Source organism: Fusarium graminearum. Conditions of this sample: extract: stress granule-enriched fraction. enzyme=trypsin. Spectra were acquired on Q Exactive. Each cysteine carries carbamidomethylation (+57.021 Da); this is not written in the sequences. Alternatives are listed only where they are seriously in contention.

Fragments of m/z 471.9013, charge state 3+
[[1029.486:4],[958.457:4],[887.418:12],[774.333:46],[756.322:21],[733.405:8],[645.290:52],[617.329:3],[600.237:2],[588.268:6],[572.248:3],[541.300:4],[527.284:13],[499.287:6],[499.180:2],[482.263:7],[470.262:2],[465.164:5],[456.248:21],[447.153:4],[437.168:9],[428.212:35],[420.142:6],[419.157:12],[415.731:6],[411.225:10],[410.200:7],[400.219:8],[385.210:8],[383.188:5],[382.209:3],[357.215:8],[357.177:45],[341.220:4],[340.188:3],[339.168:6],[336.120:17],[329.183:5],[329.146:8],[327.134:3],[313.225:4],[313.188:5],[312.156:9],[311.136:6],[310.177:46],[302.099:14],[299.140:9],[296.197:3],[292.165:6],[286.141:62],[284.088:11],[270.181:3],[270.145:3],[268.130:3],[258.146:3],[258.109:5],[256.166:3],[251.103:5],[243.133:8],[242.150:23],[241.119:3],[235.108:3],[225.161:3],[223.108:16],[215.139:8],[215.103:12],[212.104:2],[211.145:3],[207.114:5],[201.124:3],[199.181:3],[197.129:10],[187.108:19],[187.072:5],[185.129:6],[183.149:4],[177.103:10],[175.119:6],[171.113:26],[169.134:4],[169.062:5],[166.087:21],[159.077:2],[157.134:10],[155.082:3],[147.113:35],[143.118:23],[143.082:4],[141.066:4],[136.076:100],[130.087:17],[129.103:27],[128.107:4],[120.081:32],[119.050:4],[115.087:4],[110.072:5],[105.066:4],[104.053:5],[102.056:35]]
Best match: VADVAALEGDYYK, very strong, 99%
Modifications: none; Molecular formula: C64H96N14O22; Precursor error: -0.2 ppm; Share of listed intensity explained: 69%; Backbone bonds with an ion: 10 of 12; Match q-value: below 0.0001; From protein: Vesicular-fusion protein sec17 (FUG_LOCUS356266, A0A4U9F9Y6); Protein positions: 251-263
Peaks accounted for: 102.056 is immonium E, 115.087 is int AA-CO, 129.103 is y1-H2O, 130.087 is y1-NH3, 136.076 is immonium Y, 143.082 is int AA, 143.118 is a2, 147.113 is y1, 157.134 is int AL-CO, 159.077 is int AD-CO, 171.113 is b2, 185.129 is int AL, 187.072 is int AD, 187.108 is int DV-CO, 215.103 is int DV, 215.139 is int LE-CO, 242.150 is int VAA, 243.133 is int LE, 256.166 is int AAL, 258.146 is a3, 268.130 is b3-H2O, 284.088 is int EGD-H2O, 286.141 is b3, 292.165 is y2-H2O, 299.140 is int YY-CO, 302.099 is int EGD, 310.177 is y2, 327.134 is int YY, 336.120 is int GDY, 357.177 is int ADVA, 357.215 is a4, 385.210 is b4, 456.248 is b5, 465.164 is int EGDY, 499.287 is a6, 527.284 is b6, 588.268 is y4, 645.290 is y5, 756.322 is y6-H2O, 774.333 is y6, 887.418 is y7, 958.457 is y8, 1029.486 is y9